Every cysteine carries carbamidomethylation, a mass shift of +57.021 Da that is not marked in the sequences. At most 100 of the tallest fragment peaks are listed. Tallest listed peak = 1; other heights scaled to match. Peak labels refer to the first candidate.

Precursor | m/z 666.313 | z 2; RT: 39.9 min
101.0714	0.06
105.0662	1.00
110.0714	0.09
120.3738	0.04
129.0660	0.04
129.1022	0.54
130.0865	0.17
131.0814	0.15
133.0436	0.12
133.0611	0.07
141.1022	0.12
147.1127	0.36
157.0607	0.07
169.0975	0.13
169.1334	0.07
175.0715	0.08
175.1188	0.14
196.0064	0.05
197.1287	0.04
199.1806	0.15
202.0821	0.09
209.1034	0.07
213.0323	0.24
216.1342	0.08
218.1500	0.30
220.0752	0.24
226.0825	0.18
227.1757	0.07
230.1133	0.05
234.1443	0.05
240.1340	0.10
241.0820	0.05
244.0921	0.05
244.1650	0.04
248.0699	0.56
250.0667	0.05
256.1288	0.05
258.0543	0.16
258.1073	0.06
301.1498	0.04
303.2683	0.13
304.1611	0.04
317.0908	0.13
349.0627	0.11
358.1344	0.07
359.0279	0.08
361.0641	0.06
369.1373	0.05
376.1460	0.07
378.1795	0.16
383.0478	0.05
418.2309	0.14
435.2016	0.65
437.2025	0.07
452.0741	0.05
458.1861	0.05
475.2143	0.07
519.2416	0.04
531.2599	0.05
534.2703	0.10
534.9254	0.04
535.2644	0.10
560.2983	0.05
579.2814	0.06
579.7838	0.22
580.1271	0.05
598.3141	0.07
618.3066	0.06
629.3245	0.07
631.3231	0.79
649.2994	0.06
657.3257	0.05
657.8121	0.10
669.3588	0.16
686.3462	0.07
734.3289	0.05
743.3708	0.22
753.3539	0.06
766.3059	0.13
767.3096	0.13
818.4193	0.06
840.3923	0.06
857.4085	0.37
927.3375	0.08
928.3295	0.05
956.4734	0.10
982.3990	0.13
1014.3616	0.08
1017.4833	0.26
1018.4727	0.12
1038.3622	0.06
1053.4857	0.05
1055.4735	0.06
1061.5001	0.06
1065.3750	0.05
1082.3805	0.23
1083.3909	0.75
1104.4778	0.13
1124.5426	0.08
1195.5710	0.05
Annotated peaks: 857.41: y8; 743.37: y7; 175.12: y1; 956.47: y9; 175.07: b2; 157.06: b2-H2O; 475.21: b5; 376.15: b4; 686.35: y6; 358.13: b4-H2O; 629.32: y5; 579.28: y11++; 1053.49: y10-NH3; 244.09: b3-H2O; 458.19: b5-NH3
Match: SSSNVNGGPELDR
ID confidence: fairly high, 90%
PTMs: none | Formula: C52H86N18O23 | Theoretical neutral mass: 1330.6113 Da | Organism: Homo sapiens | Observed mass: 1330.611 Da | Order not shown by the fragments: S3-N4, P9-D12

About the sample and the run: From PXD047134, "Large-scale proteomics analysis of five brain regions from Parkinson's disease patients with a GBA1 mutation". The sample was taken from Homo sapiens. Sample details: material: brain tissue; clinical group: idiopathic Parkinson's disease. Protein cleavage by trypsin. The instrument in this experiment was Q Exactive HF; ions were fragmented by HCD.